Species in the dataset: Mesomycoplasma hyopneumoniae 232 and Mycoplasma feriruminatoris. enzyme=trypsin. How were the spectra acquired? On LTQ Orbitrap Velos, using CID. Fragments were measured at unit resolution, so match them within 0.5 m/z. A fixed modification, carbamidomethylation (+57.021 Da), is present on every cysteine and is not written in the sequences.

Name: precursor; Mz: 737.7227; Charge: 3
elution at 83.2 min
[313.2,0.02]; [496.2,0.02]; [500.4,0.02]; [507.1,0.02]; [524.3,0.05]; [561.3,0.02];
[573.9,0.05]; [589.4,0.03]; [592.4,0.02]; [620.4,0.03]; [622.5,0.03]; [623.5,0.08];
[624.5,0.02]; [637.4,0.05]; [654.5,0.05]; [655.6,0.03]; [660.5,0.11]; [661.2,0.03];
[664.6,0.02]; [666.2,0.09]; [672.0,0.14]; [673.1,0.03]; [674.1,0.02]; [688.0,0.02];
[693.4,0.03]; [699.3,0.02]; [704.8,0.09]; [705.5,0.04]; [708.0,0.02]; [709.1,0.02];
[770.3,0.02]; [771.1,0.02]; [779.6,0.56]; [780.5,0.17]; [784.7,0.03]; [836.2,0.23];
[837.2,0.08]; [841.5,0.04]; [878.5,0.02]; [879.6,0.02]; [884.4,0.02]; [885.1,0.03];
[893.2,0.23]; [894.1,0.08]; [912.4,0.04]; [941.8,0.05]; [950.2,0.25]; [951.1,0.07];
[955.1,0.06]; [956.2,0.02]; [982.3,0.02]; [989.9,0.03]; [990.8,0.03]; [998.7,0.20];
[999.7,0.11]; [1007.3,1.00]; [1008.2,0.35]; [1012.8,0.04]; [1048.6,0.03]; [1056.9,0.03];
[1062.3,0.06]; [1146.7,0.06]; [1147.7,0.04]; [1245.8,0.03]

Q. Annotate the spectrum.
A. {"y5+": 589.4, "y7+ +HD": 841.5, "y10+ +FSA": 1146.7, "y10++": 573.9, "y11+ +V": 1245.8, "y11++": 623.5, "y14++ +VNV": 779.6, "y15++ +L": 836.2, "y16++ +N": 893.2, "y17++ +N": 950.2, "y18++ +N": 1007.3, "y18+++": 672.0, "y19++ +V": 1056.9, "b3+ +VVN": 313.2, "b6+ +NNL": 654.5, "y19+++ or y6+": 704.8, "y10+ iso1": 1147.7}

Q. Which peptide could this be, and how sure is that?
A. VVNNNLVNVVFSAHDQLSNK
Match confidence: 0.99